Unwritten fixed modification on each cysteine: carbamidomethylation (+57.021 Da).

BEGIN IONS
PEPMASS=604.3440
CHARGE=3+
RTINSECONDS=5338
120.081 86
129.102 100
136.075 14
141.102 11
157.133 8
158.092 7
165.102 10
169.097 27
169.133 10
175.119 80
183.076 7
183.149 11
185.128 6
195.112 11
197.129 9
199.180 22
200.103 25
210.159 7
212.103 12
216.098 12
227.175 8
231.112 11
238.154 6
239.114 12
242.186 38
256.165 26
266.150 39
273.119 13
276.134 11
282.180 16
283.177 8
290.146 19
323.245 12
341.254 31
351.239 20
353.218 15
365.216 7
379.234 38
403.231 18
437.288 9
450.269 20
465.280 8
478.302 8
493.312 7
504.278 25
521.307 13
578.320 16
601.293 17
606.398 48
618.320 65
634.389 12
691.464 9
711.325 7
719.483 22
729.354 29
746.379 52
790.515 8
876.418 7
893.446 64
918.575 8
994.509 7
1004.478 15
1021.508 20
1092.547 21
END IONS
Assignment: LKVPPAIAQFQNTLDR (prob. 0.99)
Modified residues: none
Cleavages seen: 12 of 15
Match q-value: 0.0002
Protein: 60S ribosomal protein L8 (RPL8B, A0A229YCQ1)
Protein positions: 73-88
Residues the ladder does not order: L1-K2, P4-A6
Assigned peaks: Imm-F 120.08 | PA-CO internal 141.10 | AI-CO internal 157.13 | y1-NH3 158.09 | PA internal 169.10 | VP-CO internal 169.13 | y1 175.12 | AI internal 185.13 | PP internal 195.11 | VP internal 197.13 | AQ internal 200.10 | NT internal 216.10 | b2 242.19 | AIA internal 256.17 | PPA internal 266.15 | y2-NH3 273.12 | QF internal 276.13 | PAI internal 282.18 | y2 290.15 | b3-H2O 323.25 | b3 341.25 | b7-H2O²⁺ 351.24 | PAIA internal 353.22 | VPPA internal 365.22 | PPAI internal 379.23 | y3 403.23 | PPAIA internal 450.27 | y4 504.28 | y5-NH3 601.29 | b6 606.40 | y5 618.32 | b7 719.48 | y6-NH3 729.35 | y6 746.38 | b8 790.52 | y7-NH3 876.42 | y7 893.45 | b9 918.58 | y8-NH3 1004.48 | y8 1021.51 | y9 1092.55

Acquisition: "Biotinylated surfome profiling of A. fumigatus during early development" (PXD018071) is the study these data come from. The sample was obtained from Aspergillus fumigatus CEA10. Sample conditions: strain: CEA10; extract: SDS buffer extract. Peptides were produced with trypsin as the protease. Spectra from Q Exactive HF.